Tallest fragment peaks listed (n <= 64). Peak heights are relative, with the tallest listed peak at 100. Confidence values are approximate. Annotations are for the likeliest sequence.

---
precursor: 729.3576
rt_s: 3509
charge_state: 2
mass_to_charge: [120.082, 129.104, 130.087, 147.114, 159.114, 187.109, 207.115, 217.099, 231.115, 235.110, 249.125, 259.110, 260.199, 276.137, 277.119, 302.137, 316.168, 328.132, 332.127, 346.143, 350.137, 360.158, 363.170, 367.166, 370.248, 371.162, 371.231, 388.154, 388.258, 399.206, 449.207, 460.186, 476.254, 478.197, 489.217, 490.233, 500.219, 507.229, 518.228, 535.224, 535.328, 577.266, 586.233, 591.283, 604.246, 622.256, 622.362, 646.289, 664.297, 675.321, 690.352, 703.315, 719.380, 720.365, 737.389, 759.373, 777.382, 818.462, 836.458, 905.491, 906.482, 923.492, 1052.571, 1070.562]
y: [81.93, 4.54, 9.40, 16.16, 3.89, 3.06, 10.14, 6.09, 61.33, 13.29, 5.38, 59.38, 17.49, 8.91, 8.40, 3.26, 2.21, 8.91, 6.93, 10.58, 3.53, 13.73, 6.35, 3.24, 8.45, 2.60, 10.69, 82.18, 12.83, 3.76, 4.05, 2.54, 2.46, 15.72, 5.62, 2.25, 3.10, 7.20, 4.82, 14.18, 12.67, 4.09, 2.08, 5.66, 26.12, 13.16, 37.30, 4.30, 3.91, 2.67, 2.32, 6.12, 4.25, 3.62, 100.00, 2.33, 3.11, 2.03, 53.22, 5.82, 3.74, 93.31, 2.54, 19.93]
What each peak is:
y1: 147.114
y2: 260.199
y3: 388.258
y4: 535.328
y5: 622.362
y6: 737.389
y7: 836.458
y8: 923.492
y9: 1070.562
b2: 259.110
b3: 388.154
b4: 535.224
b5: 622.256
y1-18: 129.104
y1-17: 130.087
y3-18: 370.248
y3-17: 371.231
y6-18: 719.380
y6-17: 720.365
b5-18: 604.246
b6-18: 703.315
a2: 231.115
a3: 360.158
a4: 507.229
internal SV-28: 159.114
internal SV: 187.109
internal FS-28: 207.115
internal FS-18: 217.099
internal FS: 235.110
internal FE-28: 249.125
internal FQ: 276.137
internal FE: 277.119
internal SVD: 302.137
internal DSF-18: 332.127
internal DSF: 350.137
internal SFQ: 363.170
internal FSVD: 449.207
internal SFQI: 476.254
internal DSFQ: 478.197
imm F: 120.082
Interpretation: (-17.03)-QFEFSVDSFQIK
Posterior probability: 99%
Next best: n/a
PTMs: cyclisation to pyroglutamate on the N-terminus
Molecular formula: C69H96N14O21
Share of listed intensity explained: 90%
Source protein: Terminal nucleotidyltransferase 5A (TENT5A, Q96IP4)
Position in protein: 225-236
Precursor neutral mass: 1456.701 Da
Stretches of unproven order: Q1-F2

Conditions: The origin of the sample is Homo sapiens. Cleaved with trypsin. The fragmentation method was HCD.